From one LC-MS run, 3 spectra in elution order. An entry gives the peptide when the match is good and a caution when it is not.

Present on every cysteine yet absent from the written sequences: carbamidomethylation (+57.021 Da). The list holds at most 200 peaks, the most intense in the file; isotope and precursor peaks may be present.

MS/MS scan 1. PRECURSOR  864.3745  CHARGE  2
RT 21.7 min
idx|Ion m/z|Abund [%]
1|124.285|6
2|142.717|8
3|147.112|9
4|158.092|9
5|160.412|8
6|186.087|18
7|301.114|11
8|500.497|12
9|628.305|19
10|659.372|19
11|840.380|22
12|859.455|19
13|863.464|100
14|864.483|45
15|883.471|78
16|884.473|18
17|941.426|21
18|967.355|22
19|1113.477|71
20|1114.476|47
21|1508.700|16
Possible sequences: {"NADTNVGDTPDHTQDK": "probable"}
Modifications: none
Assignments:
1113.477 y10
1114.476 y10 13C
840.380 y7
941.426 y8
628.305 y5
186.087 b2
301.114 b3
158.092 a2
147.112 y1

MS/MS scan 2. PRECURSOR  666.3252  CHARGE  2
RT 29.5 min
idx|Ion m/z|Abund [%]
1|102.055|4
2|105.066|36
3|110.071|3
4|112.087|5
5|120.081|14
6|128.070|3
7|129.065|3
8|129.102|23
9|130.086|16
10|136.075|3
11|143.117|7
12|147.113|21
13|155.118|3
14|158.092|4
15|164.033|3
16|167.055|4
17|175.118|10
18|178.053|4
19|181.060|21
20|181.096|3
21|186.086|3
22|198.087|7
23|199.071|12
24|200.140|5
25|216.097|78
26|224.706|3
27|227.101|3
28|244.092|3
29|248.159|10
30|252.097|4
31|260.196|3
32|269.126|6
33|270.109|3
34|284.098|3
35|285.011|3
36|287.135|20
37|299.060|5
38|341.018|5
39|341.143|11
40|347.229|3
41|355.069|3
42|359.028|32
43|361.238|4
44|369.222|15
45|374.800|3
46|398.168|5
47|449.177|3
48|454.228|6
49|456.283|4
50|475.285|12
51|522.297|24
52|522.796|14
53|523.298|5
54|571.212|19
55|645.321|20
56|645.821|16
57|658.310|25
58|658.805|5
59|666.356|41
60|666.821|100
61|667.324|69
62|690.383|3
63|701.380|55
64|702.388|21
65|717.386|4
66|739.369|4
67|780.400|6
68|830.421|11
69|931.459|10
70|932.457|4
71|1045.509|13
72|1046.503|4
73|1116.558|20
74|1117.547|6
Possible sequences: {"SQANTEPENITK": "confident"}
Modifications: none
Assignments:
216.097 b2
701.380 y6
129.102 y1-H2O
702.388 y6 13C
147.113 y1
1116.558 y10
287.135 b3
130.086 y1-NH3
1045.509 y9
475.285 y4
199.071 b2-NH3
830.421 y7
341.143 int. PEN
931.459 y8
248.159 y2
198.087 b2-H2O
454.228 int. PENI
269.126 b3-H2O
102.055 immonium E
932.457 y8 13C
158.092 int. AN-CO
361.238 y3
244.092 int. EN
227.101 int. EP
270.109 b3-NH3
186.086 int. AN

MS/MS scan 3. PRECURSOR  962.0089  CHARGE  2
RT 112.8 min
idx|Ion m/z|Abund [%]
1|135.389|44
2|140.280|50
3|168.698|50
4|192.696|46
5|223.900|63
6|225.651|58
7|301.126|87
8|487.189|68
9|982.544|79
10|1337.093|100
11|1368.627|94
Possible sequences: {"HYPYIPVANVFTNFLK": "possible"}
Assignments:
301.126 b2
982.544 y8

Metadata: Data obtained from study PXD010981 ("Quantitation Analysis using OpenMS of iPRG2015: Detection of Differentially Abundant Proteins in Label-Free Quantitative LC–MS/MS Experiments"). Organism: Saccharomyces cerevisiae. Yeast tryptic digest (200 ng) spiked with six protein digests; reduced, iodoacetamide-alkylated, trypsin digested; 110 min C18 nanoLC gradient on Easy-nLC 1000; Q Exactive DDA top-10 HCD, profile mode. Experimental condition: strain: S288c (ATCC 204508); material: tryptic digest of whole cells with spiked-in protein digests; spike-in mixture: sample 1. Protease used: trypsin. The mass spectrometer used was Q Exactive, with HCD as the fragmentation method.